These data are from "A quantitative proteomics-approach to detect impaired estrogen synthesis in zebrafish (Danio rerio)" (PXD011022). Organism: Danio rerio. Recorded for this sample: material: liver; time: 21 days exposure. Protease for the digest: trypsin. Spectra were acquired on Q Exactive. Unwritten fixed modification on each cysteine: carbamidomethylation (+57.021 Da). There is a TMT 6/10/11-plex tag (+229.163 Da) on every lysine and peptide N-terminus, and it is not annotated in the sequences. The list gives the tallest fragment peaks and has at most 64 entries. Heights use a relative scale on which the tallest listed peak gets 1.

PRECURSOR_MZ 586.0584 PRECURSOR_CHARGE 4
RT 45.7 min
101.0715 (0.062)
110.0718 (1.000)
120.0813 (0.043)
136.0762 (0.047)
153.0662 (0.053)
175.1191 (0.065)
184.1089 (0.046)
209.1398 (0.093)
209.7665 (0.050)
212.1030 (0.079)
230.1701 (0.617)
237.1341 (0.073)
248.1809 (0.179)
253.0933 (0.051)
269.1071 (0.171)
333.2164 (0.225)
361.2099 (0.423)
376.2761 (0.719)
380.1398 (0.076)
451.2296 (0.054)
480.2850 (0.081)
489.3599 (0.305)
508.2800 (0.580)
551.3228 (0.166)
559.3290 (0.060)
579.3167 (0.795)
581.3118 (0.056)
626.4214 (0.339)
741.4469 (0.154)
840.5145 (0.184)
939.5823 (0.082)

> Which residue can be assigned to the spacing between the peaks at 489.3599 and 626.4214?
The gap equals 137.0615 and corresponds to histidine (H), which has a residue mass of 137.0589.

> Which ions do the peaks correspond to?
* 376.2761 = y1 +K
* 489.3599 = y2 +L
* 626.4214 = y3 +H
* 741.4469 = y4 +D
* 840.5145 = y5 +V
* 939.5823 = y6 +V
* 361.2099 = b1 +M
* 508.2800 = b2 +F
* 579.3167 = b3 +A
* 333.2164 = a1
* 480.2850 = a2
* 551.3228 = a3
* 184.1089 = int(PN-CO)
* 209.1398 = int(HV-CO)
* 212.1030 = int(PN)
* 237.1341 = int(HV)
* 253.0933 = int(DH)
* 269.1071 = int(MH)
* 451.2296 = int(HVVD)
* 101.0715 = immonium Q
* 110.0718 = immonium H
* 120.0813 = immonium F
* 230.1701 = cleaved tag

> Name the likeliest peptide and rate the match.
* MFAPNTDQMHVVDHLK (0.99)

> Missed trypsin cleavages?
Missed cleavages: none.